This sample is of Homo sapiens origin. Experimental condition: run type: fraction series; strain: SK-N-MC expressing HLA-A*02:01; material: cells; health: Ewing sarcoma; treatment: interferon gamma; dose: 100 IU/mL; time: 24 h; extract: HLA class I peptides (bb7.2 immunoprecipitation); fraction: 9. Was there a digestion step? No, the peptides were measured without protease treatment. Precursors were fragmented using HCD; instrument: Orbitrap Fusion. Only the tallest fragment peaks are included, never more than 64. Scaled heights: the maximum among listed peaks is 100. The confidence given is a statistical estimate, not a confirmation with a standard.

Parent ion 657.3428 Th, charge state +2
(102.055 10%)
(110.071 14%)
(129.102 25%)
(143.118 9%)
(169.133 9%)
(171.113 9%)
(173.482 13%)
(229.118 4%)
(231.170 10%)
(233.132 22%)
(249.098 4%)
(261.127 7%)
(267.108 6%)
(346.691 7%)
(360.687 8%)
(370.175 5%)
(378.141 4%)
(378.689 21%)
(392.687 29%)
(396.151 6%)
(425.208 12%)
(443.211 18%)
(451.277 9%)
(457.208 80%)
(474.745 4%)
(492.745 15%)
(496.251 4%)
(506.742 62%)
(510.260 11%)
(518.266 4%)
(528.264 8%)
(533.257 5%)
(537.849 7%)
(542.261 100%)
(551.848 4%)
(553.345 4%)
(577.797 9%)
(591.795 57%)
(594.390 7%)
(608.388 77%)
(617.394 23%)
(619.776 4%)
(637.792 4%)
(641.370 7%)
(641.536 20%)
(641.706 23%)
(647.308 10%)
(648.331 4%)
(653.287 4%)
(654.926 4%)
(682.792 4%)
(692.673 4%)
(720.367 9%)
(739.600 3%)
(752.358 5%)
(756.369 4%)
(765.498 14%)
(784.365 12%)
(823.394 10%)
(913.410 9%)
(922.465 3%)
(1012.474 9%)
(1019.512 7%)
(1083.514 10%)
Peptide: M(+15.99)LKEEHEVAVL (99%)
Chemical formula: C57H96N14O19S | Precursor error: +1.0 ppm | Cleavages seen: 8 of 10 | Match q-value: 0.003 | Protein's organism: Homo sapiens | Observed mass: 1312.671 Da
Peak identities: 102.055 [E immonium]; 110.071 [H immonium]; 143.118 [int. VA-CO]; 171.113 [int. VA]; 229.118 [int. EV]; 231.170 [y2]; 233.132 [a2]; 249.098 [int. EH-H2O]; 261.127 [b2]; 267.108 [int. EH]; 378.141 [int. EEH-H2O]; 392.687 [b6²⁺]; 396.151 [int. EEH]; 457.208 [b7²⁺]; 506.742 [b8²⁺]; 518.266 [b4]; 533.257 [b9-H2O²⁺]; 542.261 [b9²⁺]; 591.795 [b10²⁺]; 647.308 [b5]; 648.331 [prec-H2O²⁺]; 720.367 [b6-CH4SO]; 756.369 [a6]; 784.365 [b6]; 913.410 [b7]; 1012.474 [b8]; 1019.512 [b9-CH4SO]; 1083.514 [b9]